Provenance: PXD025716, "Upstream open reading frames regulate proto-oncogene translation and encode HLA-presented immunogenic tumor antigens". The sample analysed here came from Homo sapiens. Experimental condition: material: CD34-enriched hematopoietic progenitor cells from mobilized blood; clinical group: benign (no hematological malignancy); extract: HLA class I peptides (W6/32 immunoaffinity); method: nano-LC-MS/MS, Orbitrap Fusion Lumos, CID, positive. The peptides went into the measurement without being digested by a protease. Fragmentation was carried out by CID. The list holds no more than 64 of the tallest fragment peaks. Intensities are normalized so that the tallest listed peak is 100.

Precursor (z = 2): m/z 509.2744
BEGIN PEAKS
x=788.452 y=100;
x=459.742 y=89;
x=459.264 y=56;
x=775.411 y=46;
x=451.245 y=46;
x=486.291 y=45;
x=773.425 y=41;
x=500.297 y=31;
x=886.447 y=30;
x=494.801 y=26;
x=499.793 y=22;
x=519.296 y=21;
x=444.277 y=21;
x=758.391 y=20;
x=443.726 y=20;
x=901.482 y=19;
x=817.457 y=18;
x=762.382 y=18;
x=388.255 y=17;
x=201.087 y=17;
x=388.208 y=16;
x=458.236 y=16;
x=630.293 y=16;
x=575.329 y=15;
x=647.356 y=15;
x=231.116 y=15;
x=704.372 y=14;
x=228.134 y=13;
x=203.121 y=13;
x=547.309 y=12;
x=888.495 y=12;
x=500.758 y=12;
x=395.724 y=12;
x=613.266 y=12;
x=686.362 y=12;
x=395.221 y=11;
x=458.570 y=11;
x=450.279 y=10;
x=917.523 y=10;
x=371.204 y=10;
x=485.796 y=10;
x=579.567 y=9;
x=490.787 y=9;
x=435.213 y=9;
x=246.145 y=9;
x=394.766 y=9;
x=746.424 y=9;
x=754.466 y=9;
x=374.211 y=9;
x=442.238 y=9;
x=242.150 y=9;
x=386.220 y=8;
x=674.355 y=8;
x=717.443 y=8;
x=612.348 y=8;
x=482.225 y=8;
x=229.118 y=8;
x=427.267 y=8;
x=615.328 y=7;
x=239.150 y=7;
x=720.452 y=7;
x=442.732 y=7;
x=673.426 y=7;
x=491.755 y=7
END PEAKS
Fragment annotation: 388.255: y3, 519.296: y4, 746.424: y6, 817.457: y7, 201.087: b2, 630.293: b6, 758.391: b7, 886.447: b8, 443.726: b8++, 242.150: y2-H2O, 482.225: b5-NH3, 613.266: b6-NH3, 435.213: b8-NH3++, 500.758: precursor-NH3++
Interpretation: AEANLMKQL - high, 99%
Modified residues: none
Calculated monoisotopic mass: 1016.5325 Da
Precursor mass error: +1.7 ppm
Cleavages seen: 6 of 8
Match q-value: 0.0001
Source protein: Tyrosine-protein kinase Lck (LCK, P06239)
Protein positions: 287-295
Species: Homo sapiens
Residues whose order the peaks leave open: A1-E2, N4-L5
Likely also present: VMDSKIVQV, charge 2, m/z 509.78; its peaks: 231.116: b2, 246.145: y2, 673.426: y6, 674.355: b6, 773.425: b7, 788.452: y7, 901.482: b8